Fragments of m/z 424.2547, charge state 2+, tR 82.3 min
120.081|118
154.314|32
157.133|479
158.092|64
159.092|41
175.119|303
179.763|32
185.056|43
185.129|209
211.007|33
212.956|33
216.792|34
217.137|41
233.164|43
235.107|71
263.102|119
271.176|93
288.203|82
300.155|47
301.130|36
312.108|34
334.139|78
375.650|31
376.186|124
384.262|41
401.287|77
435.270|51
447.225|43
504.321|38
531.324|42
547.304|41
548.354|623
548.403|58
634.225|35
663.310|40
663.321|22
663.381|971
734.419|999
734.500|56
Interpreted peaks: 175.119 is y(1); 288.203 is y(2); 401.287 is y(3); 548.354 is y(4); 663.381 is y(5); 734.419 is y(6); 185.129 is b(2); 300.155 is b(3); 447.225 is b(4); 158.092 is y(1)-NH3; 271.176 is y(2)-NH3; 384.262 is y(3)-NH3; 531.324 is y(4)-NH3; 157.133 is a(2); 235.107 is int(DF-CO); 263.102 is int(DF); 334.139 is int(ADF); 376.186 is int(DFL); 120.081 is immonium F
Candidate: IADFLLR (probable, 95%)
Chemical formula: C40H66N10O10 | Calculated mass: 846.4963 Da | Precursor mass error: -1.8 ppm | Share of listed intensity explained: 86% | Bonds covered: 6 of 6 | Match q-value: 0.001 | Observed mass: 846.495 Da

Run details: The biological source of the sample is Marchantia polymorpha. The peptides result from digestion with trypsin. Fragment spectra were generated by HCD and measured on Orbitrap Exploris 480.